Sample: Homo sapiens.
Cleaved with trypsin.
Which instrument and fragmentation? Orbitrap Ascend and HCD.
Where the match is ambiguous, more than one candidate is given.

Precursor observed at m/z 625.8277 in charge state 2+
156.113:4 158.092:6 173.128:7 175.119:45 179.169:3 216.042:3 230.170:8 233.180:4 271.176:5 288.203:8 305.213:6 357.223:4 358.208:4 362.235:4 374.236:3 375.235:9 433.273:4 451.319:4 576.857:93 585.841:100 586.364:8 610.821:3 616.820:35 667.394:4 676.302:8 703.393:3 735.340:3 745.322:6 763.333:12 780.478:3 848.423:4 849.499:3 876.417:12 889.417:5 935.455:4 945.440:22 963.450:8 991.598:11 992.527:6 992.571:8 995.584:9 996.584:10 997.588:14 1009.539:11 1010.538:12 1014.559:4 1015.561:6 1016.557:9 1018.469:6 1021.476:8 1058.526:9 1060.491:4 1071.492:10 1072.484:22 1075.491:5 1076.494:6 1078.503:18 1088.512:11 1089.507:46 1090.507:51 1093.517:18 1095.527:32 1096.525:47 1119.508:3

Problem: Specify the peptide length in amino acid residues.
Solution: 8 amino acid residues.

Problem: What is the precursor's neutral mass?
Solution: Multiplying (m/z − 1.00728) by 2 gives a neutral mass of 1249.641 Da.

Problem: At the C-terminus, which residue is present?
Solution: Arginine, written R.

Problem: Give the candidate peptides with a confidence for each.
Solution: [TMTpro]-GAY[Phospho]SLSIR
Conf.: 99%

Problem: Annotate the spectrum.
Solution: 158.092 y1-17 | 175.119 y1 | 216.042 imm Y(ph) | 271.176 y2-17 | 288.203 y2 | 305.213 cleaved tag | 357.223 y3-18 | 358.208 y3-17 | 362.235 b1 | 375.235 y3 | 433.273 b2 | 616.820 prec-18^2 | 676.302 b3 | 735.340 a4 | 745.322 b4-18 | 763.333 b4 | 848.423 a5 | 876.417 b5 | 889.417 y7 | 935.455 a6 | 945.440 b6-18 | 963.450 b6 | 1058.526 b7-18

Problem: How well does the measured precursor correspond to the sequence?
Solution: Against the calculated m/z of 625.8269, the error is +1.3 ppm.

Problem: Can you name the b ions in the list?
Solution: b1, b2, b3, b4, b5 and b6.

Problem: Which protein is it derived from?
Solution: Tyrosine-protein kinase Yes (YES1, P07947), residues 192 to 199; the same sequence is also encoded elsewhere (other genes: 2).

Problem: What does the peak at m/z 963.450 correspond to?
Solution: The ion b6 gives the peak at m/z 963.450; it corresponds to the first 6 residues (GAYSLS), charge 1+.